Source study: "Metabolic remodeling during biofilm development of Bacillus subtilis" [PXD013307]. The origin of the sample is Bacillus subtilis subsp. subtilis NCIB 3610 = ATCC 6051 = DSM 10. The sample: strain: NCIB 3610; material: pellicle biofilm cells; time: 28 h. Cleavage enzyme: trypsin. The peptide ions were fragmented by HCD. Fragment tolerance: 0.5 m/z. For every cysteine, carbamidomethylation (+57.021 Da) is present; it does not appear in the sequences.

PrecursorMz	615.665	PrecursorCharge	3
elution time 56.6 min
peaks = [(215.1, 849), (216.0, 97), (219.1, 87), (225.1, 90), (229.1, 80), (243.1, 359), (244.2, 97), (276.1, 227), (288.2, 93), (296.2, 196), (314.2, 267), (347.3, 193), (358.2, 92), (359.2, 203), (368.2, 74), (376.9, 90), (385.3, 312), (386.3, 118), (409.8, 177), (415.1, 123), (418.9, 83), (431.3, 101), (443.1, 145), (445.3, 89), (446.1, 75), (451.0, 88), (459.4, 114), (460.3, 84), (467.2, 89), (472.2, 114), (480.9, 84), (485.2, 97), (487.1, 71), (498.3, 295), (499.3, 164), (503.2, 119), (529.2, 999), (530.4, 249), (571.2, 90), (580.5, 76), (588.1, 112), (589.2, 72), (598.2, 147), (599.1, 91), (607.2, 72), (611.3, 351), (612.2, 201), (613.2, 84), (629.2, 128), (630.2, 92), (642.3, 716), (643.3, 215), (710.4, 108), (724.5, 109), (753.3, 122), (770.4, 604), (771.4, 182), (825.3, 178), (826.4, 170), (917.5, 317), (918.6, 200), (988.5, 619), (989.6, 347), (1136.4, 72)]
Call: LEM[+15.9949]GSSQSALDVLLPLR
Conf.: confident
Mods: oxidation on M3
Elemental formula: C79H137N21O27S
Calculated monoisotopic mass: 1843.9713 Da
Intensity explained: 30%
Bonds covered: 8 of 16
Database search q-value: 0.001
Taxon: Bacillus subtilis
Precursor neutral mass: 1843.973 Da
Order not shown by the fragments: L1-E2, M3-S8, A9-L10, L16-R17
Fragment ions: 288.2 = y2; 385.3 = y3; 498.3 = y4; 611.3 = y5; 710.4 = y6; 825.3 = y7; 243.1 = b2; 418.9 = b8^2+; 368.2 = y3-NH3; 225.1 = b2-H2O; 409.8 = b8-H2O^2+; 445.3 = b9-H2O^2+; 770.4 = b15-H2O^2+; 215.1 = a2